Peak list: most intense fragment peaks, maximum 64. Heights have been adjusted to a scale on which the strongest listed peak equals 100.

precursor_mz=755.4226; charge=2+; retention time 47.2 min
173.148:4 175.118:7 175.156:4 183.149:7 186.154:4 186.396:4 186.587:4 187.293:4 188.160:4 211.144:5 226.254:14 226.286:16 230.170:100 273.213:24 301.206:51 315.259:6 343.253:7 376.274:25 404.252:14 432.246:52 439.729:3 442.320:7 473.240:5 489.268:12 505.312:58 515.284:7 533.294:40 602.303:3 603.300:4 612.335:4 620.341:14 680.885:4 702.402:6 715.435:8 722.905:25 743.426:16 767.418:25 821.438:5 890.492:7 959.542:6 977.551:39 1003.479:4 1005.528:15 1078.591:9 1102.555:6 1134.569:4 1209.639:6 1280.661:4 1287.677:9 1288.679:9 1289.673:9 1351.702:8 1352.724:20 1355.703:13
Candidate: [+229.1629]-AMTPIFDEK[+229.1629]
Confidence in the match: 0.99
Molecular formula: C63[13C]8H114N12[15N]2O19S
Calculated mass: 1508.8314 Da
Precursor mass error: -0.5 ppm
Matched intensity: 70%
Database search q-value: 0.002
Protein: Small subunit processome component 20 homolog (UTP20, O75691)
Species: Homo sapiens
Precursor neutral mass: 1508.831 Da
Termini: one end was not made by the enzyme
Matched peaks: whole tag 230.170, y2 505.312, b2 432.246, b1 301.206, b3 533.294, y6 977.551, y4 767.418, y1 376.274, a1 273.213, b5 743.426, b7 1005.528, y3 620.341, a2 404.252, y7 1078.591, a5 715.435, int(PI-CO) 183.149, b3-H2O 515.284, b6 890.492, y8 1209.639, y6-H2O 959.542, int(PIFD) 473.240, int(PI) 211.144, b8 1134.569, b4-H2O 612.335

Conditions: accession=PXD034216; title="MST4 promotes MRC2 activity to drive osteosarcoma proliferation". Taxonomy: Homo sapiens. Sample details: strain: SaOS-2; material: osteosarcoma cells; tmt mix: MST4 overexpression and empty vector control, three replicates each. Digested with trypsin. Fragment spectra were generated by HCD and measured on Orbitrap Fusion.